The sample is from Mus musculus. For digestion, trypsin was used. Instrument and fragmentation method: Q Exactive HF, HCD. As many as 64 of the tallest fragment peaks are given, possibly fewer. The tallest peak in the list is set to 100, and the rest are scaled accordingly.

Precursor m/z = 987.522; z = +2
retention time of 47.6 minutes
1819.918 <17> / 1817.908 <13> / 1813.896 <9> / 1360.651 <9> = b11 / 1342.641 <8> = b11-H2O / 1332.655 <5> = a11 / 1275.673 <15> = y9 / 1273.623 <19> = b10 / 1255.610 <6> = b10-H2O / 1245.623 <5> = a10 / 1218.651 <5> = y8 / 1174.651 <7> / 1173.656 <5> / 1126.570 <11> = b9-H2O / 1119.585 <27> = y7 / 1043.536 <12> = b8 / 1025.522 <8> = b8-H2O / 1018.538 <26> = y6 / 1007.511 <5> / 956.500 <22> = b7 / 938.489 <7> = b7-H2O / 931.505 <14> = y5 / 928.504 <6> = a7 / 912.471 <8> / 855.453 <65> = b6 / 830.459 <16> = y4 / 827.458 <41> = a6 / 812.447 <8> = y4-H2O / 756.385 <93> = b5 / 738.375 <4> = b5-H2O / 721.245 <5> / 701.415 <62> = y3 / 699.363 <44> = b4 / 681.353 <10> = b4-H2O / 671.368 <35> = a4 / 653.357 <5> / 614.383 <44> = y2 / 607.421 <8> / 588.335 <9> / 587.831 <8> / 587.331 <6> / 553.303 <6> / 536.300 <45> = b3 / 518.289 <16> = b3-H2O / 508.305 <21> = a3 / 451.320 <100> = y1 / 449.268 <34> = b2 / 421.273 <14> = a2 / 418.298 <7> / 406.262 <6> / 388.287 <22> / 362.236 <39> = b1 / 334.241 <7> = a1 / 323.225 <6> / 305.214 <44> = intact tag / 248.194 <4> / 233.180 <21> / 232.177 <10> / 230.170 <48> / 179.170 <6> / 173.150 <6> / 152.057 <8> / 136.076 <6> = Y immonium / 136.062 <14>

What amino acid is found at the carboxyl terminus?
Lysine [K].

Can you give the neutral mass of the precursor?
1973.029 Da, obtained as 2 × (m/z − 1.00728).

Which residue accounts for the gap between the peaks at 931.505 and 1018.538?
The residue mass of serine (S) is 87.032, which matches the gap of 87.033.

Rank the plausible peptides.
(tmtpro)-GSSYGVTSTESYK(tmtpro) - firm, 99%

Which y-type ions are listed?
y1, y2, y3, y4, y5, y6, y7, y8 and y9.

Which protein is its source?
RNA-binding protein 10 (Rbm10, Q99KG3), residues 903 to 915.

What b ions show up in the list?
b1, b2, b3, b4, b5, b6, b7, b8, b10 and b11.

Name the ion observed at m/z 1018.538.
The annotation at m/z 1018.538 is y6, which stands for the last 6 residues (STESYK), charge 1+.